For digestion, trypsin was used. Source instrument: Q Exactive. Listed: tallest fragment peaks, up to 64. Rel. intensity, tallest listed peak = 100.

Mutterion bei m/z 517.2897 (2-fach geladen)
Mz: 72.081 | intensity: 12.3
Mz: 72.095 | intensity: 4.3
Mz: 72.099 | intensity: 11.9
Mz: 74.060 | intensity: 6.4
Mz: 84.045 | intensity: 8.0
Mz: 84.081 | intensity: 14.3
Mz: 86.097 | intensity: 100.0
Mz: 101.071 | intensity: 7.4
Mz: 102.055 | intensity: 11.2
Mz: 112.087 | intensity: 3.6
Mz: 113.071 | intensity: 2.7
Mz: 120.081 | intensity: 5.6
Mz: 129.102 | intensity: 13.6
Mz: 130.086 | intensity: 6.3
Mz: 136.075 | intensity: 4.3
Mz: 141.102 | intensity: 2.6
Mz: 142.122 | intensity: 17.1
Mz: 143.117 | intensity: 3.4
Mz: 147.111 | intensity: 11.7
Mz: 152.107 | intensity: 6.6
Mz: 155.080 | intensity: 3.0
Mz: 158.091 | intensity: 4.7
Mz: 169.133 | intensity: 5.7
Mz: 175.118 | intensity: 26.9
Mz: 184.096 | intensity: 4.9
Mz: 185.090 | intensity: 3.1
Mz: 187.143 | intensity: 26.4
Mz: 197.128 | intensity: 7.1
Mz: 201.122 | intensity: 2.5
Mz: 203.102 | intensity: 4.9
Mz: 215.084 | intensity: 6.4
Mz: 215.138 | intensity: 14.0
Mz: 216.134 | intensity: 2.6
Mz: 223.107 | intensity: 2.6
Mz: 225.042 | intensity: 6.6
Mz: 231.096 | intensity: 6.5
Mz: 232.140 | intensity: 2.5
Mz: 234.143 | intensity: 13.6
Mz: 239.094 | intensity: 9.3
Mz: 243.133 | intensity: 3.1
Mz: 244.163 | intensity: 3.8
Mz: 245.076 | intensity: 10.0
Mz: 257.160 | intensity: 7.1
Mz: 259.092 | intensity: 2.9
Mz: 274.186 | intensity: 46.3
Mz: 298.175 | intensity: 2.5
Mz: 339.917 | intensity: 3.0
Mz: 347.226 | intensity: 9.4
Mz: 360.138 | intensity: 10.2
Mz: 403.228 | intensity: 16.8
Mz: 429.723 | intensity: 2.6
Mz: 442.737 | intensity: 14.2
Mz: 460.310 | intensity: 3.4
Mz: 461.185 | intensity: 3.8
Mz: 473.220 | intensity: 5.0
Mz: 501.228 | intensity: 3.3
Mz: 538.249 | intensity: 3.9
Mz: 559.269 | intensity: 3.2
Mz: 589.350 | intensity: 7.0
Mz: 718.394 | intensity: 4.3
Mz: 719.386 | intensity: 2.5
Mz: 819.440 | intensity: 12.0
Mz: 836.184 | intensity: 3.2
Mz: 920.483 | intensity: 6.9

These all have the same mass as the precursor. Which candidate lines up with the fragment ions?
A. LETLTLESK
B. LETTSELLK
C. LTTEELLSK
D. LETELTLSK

C, LTTEELLSK. Matched fragment ions of the b and y series: 4 for A, 4 for B, 9 for C and 6 for D.

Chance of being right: 99%
Fragment annotation: 86.097: Imm-L/I, 187.143: a2, 84.081: Imm-K-NH3, 215.138: b2, 129.102: y1-H2O, 234.143: y2, 819.440: y7, 147.111: y1, 102.055: Imm-E, 360.138: internal TEE, 347.226: y3, 84.045: Imm-E-H2O, 197.128: b2-H2O, 589.350: y5, 920.483: y8, 74.060: Imm-T, 130.086: y1-NH3, 473.220: internal TEEL, 718.394: y6, 461.185: internal TTEE, 460.310: y4, 216.134: y2-H2O, 298.175: b3-H2O